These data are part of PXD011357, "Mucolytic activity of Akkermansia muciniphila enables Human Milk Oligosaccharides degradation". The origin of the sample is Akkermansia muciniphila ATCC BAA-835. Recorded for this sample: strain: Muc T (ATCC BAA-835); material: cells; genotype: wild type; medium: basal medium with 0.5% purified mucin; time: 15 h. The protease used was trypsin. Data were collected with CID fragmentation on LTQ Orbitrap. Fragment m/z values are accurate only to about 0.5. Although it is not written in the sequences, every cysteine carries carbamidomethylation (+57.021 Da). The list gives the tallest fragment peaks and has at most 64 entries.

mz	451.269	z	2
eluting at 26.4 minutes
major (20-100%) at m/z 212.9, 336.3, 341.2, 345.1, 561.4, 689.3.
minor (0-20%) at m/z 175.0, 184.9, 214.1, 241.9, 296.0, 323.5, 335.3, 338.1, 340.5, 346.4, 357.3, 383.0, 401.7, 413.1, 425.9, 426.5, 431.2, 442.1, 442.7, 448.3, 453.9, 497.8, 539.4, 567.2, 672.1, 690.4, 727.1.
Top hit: VIQILCR
Certainty: 99%
Chemical formula: C39H72N12O10S
Calculated monoisotopic mass: 900.5215 Da
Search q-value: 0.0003
From protein: ATPase AAA-2 domain protein (Amuc_0059, B2ULB6)
Species: Akkermansia muciniphila
Precursor neutral mass: 900.523 Da
Order not shown by the fragments: none
Ions assigned: 175.0: y1; 184.9: a2; 212.9: b2; 335.3: y2; 341.2: b3; 345.1: y5++; 401.7: y6++; 431.2: y3-NH3; 442.1: prec-H2O++; 561.4: y4; 567.2: b5; 689.3: y5; 690.4: y5 M+1; 727.1: b6